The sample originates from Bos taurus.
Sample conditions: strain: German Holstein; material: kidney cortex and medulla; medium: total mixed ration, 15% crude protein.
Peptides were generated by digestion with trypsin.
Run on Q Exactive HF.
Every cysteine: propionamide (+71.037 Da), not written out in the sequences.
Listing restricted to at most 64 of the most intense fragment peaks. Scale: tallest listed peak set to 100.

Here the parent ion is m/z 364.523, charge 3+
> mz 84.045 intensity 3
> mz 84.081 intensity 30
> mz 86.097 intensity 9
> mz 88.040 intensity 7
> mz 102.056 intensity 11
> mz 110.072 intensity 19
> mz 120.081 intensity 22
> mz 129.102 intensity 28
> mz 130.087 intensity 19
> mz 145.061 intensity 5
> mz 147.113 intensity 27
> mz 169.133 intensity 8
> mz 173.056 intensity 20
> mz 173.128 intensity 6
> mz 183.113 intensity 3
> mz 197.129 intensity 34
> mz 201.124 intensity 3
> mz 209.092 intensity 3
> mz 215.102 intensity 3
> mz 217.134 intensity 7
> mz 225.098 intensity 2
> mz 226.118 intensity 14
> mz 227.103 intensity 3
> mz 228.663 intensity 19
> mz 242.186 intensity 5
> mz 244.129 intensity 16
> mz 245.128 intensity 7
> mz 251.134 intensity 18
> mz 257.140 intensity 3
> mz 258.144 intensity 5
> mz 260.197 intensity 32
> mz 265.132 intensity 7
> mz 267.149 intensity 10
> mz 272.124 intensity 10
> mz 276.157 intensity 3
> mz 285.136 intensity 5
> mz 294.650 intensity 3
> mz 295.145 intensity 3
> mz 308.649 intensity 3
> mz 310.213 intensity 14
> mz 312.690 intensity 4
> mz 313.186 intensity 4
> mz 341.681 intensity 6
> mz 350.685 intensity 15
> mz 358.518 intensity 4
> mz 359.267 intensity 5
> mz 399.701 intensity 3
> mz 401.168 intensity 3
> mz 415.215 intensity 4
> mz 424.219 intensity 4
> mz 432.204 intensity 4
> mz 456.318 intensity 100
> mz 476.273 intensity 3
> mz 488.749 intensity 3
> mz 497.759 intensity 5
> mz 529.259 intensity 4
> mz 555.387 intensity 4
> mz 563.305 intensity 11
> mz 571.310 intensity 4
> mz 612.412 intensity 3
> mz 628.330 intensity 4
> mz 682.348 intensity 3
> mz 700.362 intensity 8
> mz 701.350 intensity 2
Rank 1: PFFHSLSEK
P(correct): 0.99
Modified residues: none
Calculated monoisotopic mass: 1090.5447 Da
Intensity explained: 42%
Bonds covered: 7 of 8
Source protein: Thioredoxin (TXN, O97680)
Neutral mass: 1090.547 Da
Interpreted peaks:
mz,ion
84.045,Imm-E-H2O
84.081,Imm-K-NH3
86.097,Imm-L/I
102.056,Imm-E
110.072,Imm-H
120.081,Imm-F
129.102,y1-H2O
130.087,y1-NH3
147.113,y1
217.134,a2
245.128,b2
258.144,y2-H2O
265.132,b4 2+
276.157,y2
308.649,b5 2+
341.681,y6-H2O 2+
350.685,y6 2+
358.518,parent-H2O 3+
399.701,b7-H2O 2+
415.215,y7-H2O 2+
424.219,y7 2+
432.204,internal FFH
476.273,y4
488.749,y8-H2O 2+
497.759,y8 2+
529.259,b4
563.305,y5
682.348,y6-H2O
700.362,y6